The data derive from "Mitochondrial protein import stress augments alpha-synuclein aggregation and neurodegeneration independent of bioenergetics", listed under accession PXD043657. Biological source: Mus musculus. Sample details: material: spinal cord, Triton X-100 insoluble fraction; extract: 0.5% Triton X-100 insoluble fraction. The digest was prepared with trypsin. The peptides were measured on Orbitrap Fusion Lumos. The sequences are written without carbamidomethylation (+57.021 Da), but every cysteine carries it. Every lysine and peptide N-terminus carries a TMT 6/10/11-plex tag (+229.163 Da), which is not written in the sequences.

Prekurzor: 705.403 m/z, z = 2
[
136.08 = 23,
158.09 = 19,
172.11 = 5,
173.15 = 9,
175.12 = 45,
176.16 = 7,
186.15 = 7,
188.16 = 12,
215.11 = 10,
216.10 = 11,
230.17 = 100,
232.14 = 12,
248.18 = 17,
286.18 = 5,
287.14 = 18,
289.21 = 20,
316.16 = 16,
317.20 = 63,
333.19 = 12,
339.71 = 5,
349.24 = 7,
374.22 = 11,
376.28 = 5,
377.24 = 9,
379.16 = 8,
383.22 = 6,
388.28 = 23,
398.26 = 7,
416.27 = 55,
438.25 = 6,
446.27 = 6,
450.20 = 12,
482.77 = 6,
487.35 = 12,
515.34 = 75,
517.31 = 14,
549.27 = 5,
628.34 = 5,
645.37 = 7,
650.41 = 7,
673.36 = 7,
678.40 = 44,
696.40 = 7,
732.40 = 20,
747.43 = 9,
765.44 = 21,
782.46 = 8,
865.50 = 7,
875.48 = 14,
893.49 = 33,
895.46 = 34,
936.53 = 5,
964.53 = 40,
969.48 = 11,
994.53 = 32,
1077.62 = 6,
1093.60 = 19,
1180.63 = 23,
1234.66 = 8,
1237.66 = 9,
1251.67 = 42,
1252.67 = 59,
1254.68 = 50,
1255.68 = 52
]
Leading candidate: SVVYSQAITGR
Confidence: 99%
Runners-up: n/a
Modifications: only the fixed ones | Elemental formula: C59[13C]4H105N16[15N]O19 | Theoretical neutral mass: 1408.7877 Da | Matched intensity: 69% | From protein: Versican core protein (Vcan, Q62059) | Species: Mus musculus | Neutral mass: 1408.791 Da
Explained peaks: imm. Y = 136.08 | y1-NH3 = 158.09 | y1 = 175.12 | y2-NH3 = 215.11 | internal-SQ = 216.10 | cleaved tag = 230.17 | y2 = 232.14 | internal-AIT = 286.18 | internal-SQA = 287.14 | a1 = 289.21 | y3-NH3 = 316.16 | b1 = 317.20 | y3 = 333.19 | internal-YSQ = 379.16 | a2 = 388.28 | b2-H2O = 398.26 | b2 = 416.27 | y4 = 446.27 | internal-YSQA = 450.20 | a3 = 487.35 | b3 = 515.34 | y5 = 517.31 | y6-NH3 = 628.34 | y6 = 645.37 | a4 = 650.41 | b4 = 678.40 | parent-H2O++ = 696.40 | y7 = 732.40 | b5-H2O = 747.43 | b5 = 765.44 | a6 = 865.50 | b6-H2O = 875.48 | b6 = 893.49 | y8 = 895.46 | a7 = 936.53 | b7 = 964.53 | y9 = 994.53 | b8 = 1077.62 | y10 = 1093.60